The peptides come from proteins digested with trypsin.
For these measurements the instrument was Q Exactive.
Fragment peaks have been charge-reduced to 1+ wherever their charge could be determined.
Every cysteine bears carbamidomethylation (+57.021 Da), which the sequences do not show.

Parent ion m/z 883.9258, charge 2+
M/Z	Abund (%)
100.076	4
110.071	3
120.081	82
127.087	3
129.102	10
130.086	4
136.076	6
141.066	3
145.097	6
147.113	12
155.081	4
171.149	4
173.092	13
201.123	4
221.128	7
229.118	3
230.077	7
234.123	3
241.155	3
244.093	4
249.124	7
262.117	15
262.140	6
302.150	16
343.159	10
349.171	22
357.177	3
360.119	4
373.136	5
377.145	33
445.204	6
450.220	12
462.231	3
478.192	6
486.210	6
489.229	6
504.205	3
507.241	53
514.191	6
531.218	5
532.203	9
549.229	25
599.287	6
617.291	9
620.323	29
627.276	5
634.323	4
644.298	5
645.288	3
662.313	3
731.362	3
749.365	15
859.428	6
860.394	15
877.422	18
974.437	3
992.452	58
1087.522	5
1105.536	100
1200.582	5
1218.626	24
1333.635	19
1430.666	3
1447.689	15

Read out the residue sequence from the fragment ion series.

With a charge of 2+, the precursor at m/z 883.9258 amounts to 1765.837 Da as a neutral molecule.

Reading the y ions from the C-terminus, with water plus a proton (19.018) as the start:
y1 147.113: +128.095 = K
y2 262.140: +115.027 = D
y3 349.171: +87.031 = S
y4 450.220: +101.049 = T
y5 507.241: +57.021 = G
y6 620.323: +113.082 = L/I
y7 749.365: +129.042 = E
y8 877.422: +128.057 = Q
y9 992.452: +115.030 = D
y10 1105.536: +113.084 = L/I
y11 1218.626: +113.090 = L/I
y12 1333.635: +115.009 = D
y13 1447.689: +114.054 = N
What remains between the final y ion and the whole peptide (MH+)? 319.16 = possibly R + Y

In the b series, reading runs from the N-terminus and begins at a proton (1.007):
b2 173.092: +172.085 = possibly A + T
b? 549.229: +376.137 = an open gap
b? 662.313: +113.084 = L/I

Given the precursor mass, the b ion at 173.092 and the y ion at 1447.689 break bonds that are 147.07 apart: F

These steps get as far as <gap 172.085>FNDLLDQELGTSDK, leaving the gaps open. I and L are not distinguished.

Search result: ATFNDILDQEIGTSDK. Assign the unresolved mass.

- AT: calculated 172.085, observed 172.085
The peptide's calculated mass is 1765.837 Da.

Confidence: 99%
Annotated peaks:
mz,ion
120.081,imm. F
129.102,y1-H2O
130.086,y1-NH3
145.097,a2
147.113,y1
155.081,b2-H2O
173.092,b2
201.123,int. DI-CO
221.128,int. TF-CO
229.118,int. DI
230.077,int. ND
234.123,int. FN-CO
244.093,int. DQ
249.124,int. TF
262.117,int. FN
262.140,y2
302.150,b3-H2O
343.159,int. NDI
349.171,y3
357.177,int. LDQ
373.136,int. DQE
377.145,int. FND
450.220,y4
478.192,int. TFND
489.229,y5-H2O
507.241,y5
531.218,b5-H2O
532.203,b5-NH3
549.229,b5
620.323,y6
634.323,a6
644.298,b6-H2O
645.288,b6-NH3
662.313,b6
731.362,y7-H2O
749.365,y7
860.394,y8-NH3
877.422,y8
974.437,y9-H2O
992.452,y9
1087.522,y10-H2O
1105.536,y10
1218.626,y11
1333.635,y12
1430.666,y13-NH3
1447.689,y13